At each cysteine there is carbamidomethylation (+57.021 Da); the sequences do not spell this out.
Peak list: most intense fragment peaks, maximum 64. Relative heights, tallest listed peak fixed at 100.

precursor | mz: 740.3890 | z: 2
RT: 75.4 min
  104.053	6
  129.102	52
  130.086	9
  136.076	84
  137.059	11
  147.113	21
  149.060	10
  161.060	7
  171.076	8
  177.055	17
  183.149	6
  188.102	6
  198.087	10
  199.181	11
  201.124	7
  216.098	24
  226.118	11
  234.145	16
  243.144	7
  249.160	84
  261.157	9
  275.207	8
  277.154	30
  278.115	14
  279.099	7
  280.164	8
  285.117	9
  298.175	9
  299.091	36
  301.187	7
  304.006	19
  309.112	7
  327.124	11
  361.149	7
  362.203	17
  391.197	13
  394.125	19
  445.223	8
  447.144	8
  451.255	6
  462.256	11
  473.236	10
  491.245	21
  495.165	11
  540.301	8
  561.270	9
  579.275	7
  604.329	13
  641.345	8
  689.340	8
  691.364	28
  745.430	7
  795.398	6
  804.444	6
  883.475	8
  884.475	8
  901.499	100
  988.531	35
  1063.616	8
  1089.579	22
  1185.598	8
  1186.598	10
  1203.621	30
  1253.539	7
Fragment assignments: y1 = 147.113 | y2 = 261.157 | y3 = 362.203 | y4 = 491.245 | y5 = 604.329 | y6 = 691.364 | y7 = 804.444 | y8 = 901.499 | y8++ = 451.255 | y9 = 988.531 | y10 = 1089.579 | y11 = 1203.621 | b2 = 277.154 | b3 = 391.197 | b5 = 579.275 | y1-H2O = 129.102 | y1-NH3 = 130.086 | y2-H2O = 243.144 | y4-H2O = 473.236 | y8-NH3 = 884.475 | y11-NH3 = 1186.598 | b5-H2O = 561.270 | a2 = 249.160 | int NT-CO = 188.102 | int NT-H2O = 198.087 | int LS = 201.124 | int NT = 216.098 | int YN = 278.115 | int SPL-H2O = 280.164 | int SPL = 298.175 | int PLSIE = 540.301 | immonium Y = 136.076
Proposed peptides:
- LYNTSPLSIETNK	near certain
PTMs: none; Monoisotopic mass: 1478.7617 Da; Mass error: +1.2 ppm; Intensity explained: 68%; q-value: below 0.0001; Measured neutral mass: 1478.763 Da; Order not shown by the fragments: L1-Y2

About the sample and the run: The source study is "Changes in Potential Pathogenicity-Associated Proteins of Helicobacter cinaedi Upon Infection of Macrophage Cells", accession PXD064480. The sample analysed here came from Helicobacter cinaedi CCUG 18818 = ATCC BAA-847. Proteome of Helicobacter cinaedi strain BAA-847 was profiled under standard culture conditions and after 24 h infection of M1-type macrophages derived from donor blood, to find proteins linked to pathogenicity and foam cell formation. Sample conditions: strain: ATCC BAA-847. Enzymatic digestion was performed using trypsin. Instrument | Q Exactive HF.